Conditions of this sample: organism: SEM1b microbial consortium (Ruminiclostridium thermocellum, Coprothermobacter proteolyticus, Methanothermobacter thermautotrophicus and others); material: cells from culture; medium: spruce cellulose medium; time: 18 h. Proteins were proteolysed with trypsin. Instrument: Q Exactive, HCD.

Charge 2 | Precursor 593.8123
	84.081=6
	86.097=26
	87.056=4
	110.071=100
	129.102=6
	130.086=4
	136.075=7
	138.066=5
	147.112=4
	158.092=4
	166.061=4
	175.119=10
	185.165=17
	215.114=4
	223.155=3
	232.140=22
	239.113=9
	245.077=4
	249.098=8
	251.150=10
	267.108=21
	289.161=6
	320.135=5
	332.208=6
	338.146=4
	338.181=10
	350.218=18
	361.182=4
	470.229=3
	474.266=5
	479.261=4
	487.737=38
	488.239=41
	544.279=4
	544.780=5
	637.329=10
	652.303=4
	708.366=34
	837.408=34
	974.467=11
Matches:
- VLHEAYLEGR: 0.99
PTMs: none
Elemental formula: C53H83N15O16
Monoisotopic mass: 1185.6142 Da
Precursor error: -3.5 ppm
Matched intensity: 88%
Order not fixed by the main ion series: none
Annotation:
- y1, 175.119
- y2, 232.140
- y3, 361.182
- y4, 474.266
- y5, 637.329
- y6, 708.366
- y7, 837.408
- y8, 974.467
- y8^2+, 487.737
- y9^2+, 544.279
- b3, 350.218
- b4, 479.261
- y1-NH3, 158.092
- y2-NH3, 215.114
- b3-H2O, 332.208
- a2, 185.165
- int LH-CO, 223.155
- int HE-CO, 239.113
- int HE-H2O, 249.098
- int LH, 251.150
- int HE, 267.108
- int HEA-H2O, 320.135
- int HEA, 338.146
- imm(L/I), 86.097
- imm(H), 110.071
- imm(Y), 136.075
- y8^2+ isotope, 488.239
- y9^2+ isotope, 544.780